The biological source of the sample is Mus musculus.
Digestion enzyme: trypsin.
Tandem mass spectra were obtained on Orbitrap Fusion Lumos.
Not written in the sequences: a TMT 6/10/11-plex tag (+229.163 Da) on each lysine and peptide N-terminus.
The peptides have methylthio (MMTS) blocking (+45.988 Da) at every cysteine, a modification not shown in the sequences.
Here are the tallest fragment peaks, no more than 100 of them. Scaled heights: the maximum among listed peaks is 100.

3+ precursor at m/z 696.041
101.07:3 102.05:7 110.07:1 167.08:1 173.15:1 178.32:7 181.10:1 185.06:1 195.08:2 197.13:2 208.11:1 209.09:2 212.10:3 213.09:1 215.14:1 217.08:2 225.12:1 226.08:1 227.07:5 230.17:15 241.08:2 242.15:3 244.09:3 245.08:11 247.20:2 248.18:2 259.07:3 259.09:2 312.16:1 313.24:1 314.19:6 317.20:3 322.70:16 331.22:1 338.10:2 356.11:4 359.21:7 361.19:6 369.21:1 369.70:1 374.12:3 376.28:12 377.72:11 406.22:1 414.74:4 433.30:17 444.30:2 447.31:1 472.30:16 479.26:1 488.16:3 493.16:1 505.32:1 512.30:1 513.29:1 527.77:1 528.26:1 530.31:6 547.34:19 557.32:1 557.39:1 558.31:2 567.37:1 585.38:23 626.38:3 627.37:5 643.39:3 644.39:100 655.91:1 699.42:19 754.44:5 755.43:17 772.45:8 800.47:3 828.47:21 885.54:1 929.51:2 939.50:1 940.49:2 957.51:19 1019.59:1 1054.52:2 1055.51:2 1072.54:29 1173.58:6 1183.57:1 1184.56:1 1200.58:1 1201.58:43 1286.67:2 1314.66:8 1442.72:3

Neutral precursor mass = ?
Computed: 2085.101 Da. Method: (m/z − 1.00728) × 3.

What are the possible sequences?
EILNEEDEIQPNGK
Est. probability: 99%

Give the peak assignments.
376.28 [y1 +K], 433.30 [y2 +G], 547.34 [y3 +N], 644.39 [y4 +P], 322.70 [y4(2+)], 772.45 [y5 +Q], 885.54 [y6 +I], 359.21 [b1 +E], 472.30 [b2 +I], 585.38 [b3 +L], 699.42 [b4 +N], 828.47 [b5 +E], 957.51 [b6 +E], 1072.54 [b7 +D], 1201.58 [b8 +E], 1314.66 [b9 +I], 1442.72 [b10 +Q], 530.31 [y3-17], 626.38 [y4-18], 627.37 [y4-17], 314.19 [y4-17(2+)], 755.43 [y5-17], 567.37 [b3-18], 939.50 [b6-18], 940.49 [b6-17], 1054.52 [b7-18], 1055.51 [b7-17], 1183.57 [b8-18], 1184.56 [b8-17], 331.22 [a1], 444.30 [a2], 557.39 [a3], 800.47 [a5], 929.51 [a6], 1173.58 [a8], 1286.67 [a9], 212.10 [PN internal], 217.08 [ED-28 internal], 226.08 [NE-18 internal], 227.07 [ED-18 internal], 241.08 [EE-18 internal], 242.15 [IQ internal], 244.09 [NE internal], 245.08 [ED internal], 259.09 [EE internal], 356.11 [EED-18 internal], 374.12 [EED internal], 488.16 [NEED internal], 101.07 [Imm-Q], 102.05 [Imm-E], 230.17 [intact tag]

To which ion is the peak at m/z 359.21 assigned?
m/z 359.21, ion b1, the first residue (E), charge 1+.